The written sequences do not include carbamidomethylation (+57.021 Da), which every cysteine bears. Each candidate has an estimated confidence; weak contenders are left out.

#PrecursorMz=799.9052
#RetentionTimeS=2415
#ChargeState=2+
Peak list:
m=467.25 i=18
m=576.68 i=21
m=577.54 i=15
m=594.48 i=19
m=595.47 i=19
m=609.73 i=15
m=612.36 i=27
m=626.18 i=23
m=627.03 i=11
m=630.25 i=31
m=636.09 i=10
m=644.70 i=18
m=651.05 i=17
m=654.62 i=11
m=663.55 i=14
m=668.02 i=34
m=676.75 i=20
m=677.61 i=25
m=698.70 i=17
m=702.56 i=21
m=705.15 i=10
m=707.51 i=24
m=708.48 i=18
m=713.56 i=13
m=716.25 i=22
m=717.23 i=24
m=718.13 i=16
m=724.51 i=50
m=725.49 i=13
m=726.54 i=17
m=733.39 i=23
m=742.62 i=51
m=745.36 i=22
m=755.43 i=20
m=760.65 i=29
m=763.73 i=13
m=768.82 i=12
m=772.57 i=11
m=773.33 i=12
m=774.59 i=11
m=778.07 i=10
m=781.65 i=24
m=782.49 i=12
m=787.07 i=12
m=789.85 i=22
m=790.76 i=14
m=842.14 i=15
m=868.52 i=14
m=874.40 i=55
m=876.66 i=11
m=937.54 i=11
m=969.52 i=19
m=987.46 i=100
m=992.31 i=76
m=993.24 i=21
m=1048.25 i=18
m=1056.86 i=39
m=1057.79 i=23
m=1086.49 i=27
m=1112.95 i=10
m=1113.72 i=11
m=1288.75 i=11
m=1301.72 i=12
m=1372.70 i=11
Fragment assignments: y3 467.25, y4 630.25, y5 745.36, y6 874.40, y7 987.46, y8 1086.49, y10 1301.72, y11 1372.70, b6 612.36, b9 969.52, b11 1288.75, b7-18 707.51, y9(2+) or b6-18 594.48
Candidates:
#1 LLANTVIEDYRYE (99%)
PTMs: none
Mass error: -1.8 ppm
Share of listed intensity explained: 27%
Backbone bonds with an ion: 9 of 12
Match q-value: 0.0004
Protein's organism: Bacillus subtilis
Neutral mass: 1597.796 Da
Cleavage: one end was not made by the enzyme

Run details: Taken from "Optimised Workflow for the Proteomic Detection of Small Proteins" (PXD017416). Biological source: Bacillus subtilis subsp. subtilis str. 168. The sample: strain: 168 trp+; material: cells (intracellular proteins); extract: Lys-C digest; method: LTQ Orbitrap Elite, CID. The spectra were recorded with CID fragmentation. MS2 resolution: low (0.5 m/z tolerance).